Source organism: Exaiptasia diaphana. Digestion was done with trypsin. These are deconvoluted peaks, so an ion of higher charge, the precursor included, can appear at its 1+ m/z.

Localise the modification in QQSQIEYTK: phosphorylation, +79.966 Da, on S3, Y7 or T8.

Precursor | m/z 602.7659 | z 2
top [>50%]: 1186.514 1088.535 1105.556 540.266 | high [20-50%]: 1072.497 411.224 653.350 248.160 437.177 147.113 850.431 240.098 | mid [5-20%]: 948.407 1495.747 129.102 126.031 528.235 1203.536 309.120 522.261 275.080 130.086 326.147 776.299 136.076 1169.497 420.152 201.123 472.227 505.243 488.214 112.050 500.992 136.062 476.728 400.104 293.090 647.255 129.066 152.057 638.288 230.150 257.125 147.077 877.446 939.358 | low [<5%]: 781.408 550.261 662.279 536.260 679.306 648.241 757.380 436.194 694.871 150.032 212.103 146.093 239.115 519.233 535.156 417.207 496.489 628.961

Localization to S3 is in line with y3 at 411.224, y4 at 540.266 and y5 at 653.350; localization to Y7 is not. The ion evidence from y3 at 411.224, y4 at 540.266 and y5 at 653.350 matches a modified S3 and not a modification on T8. The position is S3, as in QQS(+79.97)QIEYTK.

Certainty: very high, 99%
Peaks accounted for: y1-H2O 129.102; y1-NH3 130.086; immonium Y 136.076; y1 147.113; y2-H2O 230.150; b2-H2O 239.115; b2-NH3 240.098; y2 248.160; b2 257.125; b3-H3PO4 326.147; y3 411.224; y4-H2O 522.261; b4-NH3 535.156; y4 540.266; b5-H2O 647.255; b5-NH3 648.241; y5 653.350; b6-H2O 776.299; y6 781.408; y7-H3PO4 850.431; b7-H2O 939.358; y7 948.407